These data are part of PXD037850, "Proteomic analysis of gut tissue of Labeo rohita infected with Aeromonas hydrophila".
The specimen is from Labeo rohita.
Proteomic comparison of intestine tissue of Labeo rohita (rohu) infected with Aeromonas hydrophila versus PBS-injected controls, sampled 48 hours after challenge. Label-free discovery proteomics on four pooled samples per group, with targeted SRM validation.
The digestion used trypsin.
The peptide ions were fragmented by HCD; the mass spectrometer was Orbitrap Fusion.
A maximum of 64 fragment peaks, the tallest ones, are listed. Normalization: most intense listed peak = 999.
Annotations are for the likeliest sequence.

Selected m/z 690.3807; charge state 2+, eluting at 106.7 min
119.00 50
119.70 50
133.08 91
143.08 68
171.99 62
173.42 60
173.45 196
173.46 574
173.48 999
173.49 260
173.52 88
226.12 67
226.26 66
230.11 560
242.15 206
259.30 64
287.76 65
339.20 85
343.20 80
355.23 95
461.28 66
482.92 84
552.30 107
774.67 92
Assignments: 230.11: y2, 343.20: y3, 143.08: b1, 242.15: b2, 355.23: b3, 552.30: b5-H2O, 339.20: int(PQI)
Peptide candidates:
1) [+43.0058]-VVLQSLEPQIPN (low)